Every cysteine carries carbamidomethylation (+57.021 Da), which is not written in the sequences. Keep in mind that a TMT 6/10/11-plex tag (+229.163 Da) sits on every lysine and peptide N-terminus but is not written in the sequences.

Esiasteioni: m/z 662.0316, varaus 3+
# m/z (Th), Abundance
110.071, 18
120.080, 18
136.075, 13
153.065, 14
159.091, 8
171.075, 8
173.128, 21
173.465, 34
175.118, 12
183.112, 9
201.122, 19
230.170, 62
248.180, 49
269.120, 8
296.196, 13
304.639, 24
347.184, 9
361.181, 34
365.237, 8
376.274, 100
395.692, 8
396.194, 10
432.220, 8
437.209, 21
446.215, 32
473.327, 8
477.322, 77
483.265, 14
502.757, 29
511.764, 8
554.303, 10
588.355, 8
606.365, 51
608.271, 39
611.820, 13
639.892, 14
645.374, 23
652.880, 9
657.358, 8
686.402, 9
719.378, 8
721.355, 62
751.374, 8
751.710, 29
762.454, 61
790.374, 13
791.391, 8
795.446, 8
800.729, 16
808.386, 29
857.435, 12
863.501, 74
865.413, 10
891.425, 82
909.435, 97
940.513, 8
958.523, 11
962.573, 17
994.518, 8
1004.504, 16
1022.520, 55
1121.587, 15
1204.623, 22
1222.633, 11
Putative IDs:
- CM[+15.9949]ALSTLVTVGETK (99%)
PTMs: oxidation on M2
Error: -2.8 ppm
Bond coverage: 10 of 13
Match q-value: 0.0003
Protein match: methylmalonate-semialdehyde dehydrogenase (CoA acylating) (CTHT_0053600, G0SBH5)
Observed mass: 1983.073 Da
Order taken from the database: C1-A3, V10-G11
Identified fragments:
* 173.128 = internal LS-CO
* 183.112 = internal LS-H2O
* 201.122 = internal LS
* 230.170 = cleaved tag
* 376.274 = y1+
* 477.322 = y2+
* 588.355 = y3-H2O+
* 606.365 = y3+
* 608.271 = b3+
* 645.374 = y4-H2O+
* 657.358 = b4-CH4SO+
* 721.355 = b4+
* 762.454 = y5+
* 790.374 = b5-H2O+
* 808.386 = b5+
* 863.501 = y6+
* 891.425 = b6-H2O+
* 909.435 = b6+
* 958.523 = b7-CH4SO+
* 962.573 = y7+
* 994.518 = a7+
* 1004.504 = b7-H2O+
* 1022.520 = b7+
* 1121.587 = b8+
* 1204.623 = b9-H2O+
* 1222.633 = b9+

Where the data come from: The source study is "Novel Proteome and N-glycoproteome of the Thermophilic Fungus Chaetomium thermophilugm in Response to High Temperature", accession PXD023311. Sample species: Thermochaetoides thermophila. Experimental condition: strain: CGMCC 3.17990; material: mycelium; medium: CCM medium; time: 3 days growth; temperature: 30, 50 and 55 °C mixed in one TMT set; fraction: 17. Cleavage enzyme: trypsin. For these measurements the instrument was Q Exactive Plus and fragmentation was done by HCD.